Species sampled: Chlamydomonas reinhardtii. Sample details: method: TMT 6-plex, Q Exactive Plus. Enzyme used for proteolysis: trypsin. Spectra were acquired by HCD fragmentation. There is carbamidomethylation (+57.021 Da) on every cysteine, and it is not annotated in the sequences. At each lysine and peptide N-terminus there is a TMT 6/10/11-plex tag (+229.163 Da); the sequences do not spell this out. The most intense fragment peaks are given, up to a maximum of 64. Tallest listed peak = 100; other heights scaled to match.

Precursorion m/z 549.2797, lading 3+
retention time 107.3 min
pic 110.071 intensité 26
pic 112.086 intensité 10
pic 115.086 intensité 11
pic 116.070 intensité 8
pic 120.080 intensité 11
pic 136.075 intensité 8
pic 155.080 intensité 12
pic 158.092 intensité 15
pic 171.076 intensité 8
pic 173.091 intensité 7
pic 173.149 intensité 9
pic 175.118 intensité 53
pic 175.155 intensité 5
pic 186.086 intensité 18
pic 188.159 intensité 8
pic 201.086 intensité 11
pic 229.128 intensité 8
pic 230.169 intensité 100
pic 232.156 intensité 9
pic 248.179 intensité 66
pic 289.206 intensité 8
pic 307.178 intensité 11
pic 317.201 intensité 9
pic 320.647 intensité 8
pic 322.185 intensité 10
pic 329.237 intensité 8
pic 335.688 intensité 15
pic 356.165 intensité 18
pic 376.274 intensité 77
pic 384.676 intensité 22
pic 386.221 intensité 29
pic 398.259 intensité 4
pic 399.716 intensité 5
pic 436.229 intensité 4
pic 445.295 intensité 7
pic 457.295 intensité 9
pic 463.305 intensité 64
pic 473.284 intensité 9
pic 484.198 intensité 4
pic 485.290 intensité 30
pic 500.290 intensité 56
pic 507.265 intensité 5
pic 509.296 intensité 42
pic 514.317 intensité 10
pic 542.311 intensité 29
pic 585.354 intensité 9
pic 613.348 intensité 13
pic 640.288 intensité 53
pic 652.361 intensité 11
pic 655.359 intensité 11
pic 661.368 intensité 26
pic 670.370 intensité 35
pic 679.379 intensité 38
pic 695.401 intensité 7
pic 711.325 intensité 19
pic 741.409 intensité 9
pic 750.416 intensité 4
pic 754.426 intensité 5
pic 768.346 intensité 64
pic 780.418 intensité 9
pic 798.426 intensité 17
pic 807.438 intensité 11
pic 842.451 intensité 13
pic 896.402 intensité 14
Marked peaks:
y1: 376.274
y2: 463.305
y2++: 232.156
y4: 679.379
y5: 750.416
y6: 807.438
b1: 317.201
b2: 484.198
b4: 640.288
b5: 711.325
b6: 768.346
b8: 896.402
y2-H2O: 445.295
y4-H2O: 661.368
b2-H3PO4: 386.221
b3-H3PO4: 485.290
b4-H3PO4: 542.311
b5-H3PO4: 613.348
b6-H3PO4: 670.370
b7-H3PO4: 741.409
b8-H3PO4: 798.426
a1: 289.206
int(AE-CO): 173.091
int(GAG): 186.086
int(AE): 201.086
whole tag: 230.169
Sequences that fit:
* SS(ph)VGAGAGAESSK | probable
PTMs: phosphorylation on S2 | Calculated mass: 1644.8126 Da | Precursor error: +2.8 ppm | Intensity explained: 56% | Bonds covered: 10 of 12 | Species: Chlamydomonas reinhardtii | Measured neutral mass: 1644.817 Da